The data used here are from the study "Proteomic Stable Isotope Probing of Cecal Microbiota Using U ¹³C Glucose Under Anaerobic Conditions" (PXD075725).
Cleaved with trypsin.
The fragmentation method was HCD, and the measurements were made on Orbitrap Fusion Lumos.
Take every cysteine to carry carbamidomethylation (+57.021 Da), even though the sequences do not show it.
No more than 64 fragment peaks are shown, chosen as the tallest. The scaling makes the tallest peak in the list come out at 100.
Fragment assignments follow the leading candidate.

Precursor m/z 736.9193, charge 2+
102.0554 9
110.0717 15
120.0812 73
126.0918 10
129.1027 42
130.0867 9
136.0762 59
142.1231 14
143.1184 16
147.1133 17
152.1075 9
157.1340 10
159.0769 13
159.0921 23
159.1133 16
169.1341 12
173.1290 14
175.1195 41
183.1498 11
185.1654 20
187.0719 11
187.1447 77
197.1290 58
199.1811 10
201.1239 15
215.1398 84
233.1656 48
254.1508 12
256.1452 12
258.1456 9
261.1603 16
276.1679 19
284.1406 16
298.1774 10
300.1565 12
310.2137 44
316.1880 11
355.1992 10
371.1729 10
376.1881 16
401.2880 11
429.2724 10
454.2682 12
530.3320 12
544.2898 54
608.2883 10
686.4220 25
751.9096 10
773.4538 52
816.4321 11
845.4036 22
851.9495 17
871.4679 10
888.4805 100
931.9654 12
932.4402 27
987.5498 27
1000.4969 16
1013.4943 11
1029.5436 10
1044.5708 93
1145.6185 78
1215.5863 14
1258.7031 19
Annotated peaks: 102.0554 = imm. E, 159.0769 = int. TG, 175.1195 = y1+, 187.1447 = a2+, 197.1290 = b2-H2O+, 215.1398 = b2+, 258.1456 = int. TGV, 298.1774 = int. TLT-H2O, 310.2137 = b3-H2O+, 316.1880 = int. TLT, 401.2880 = y3+, 429.2724 = b4+, 530.3320 = y4+, 686.4220 = y6+, 773.4538 = y7+, 888.4805 = y8+, 987.5498 = y9+, 1044.5708 = y10+, 1145.6185 = y11+, 1258.7031 = y12+
Assignment: ITLTGVDSGVELLR, probability 0.99
PTMs: none
Elemental formula: C64H113N17O22
Calculated mass: 1471.8246 Da
Precursor neutral mass: 1471.824 Da
Residues whose order the peaks leave open: I1-T2, G9-V10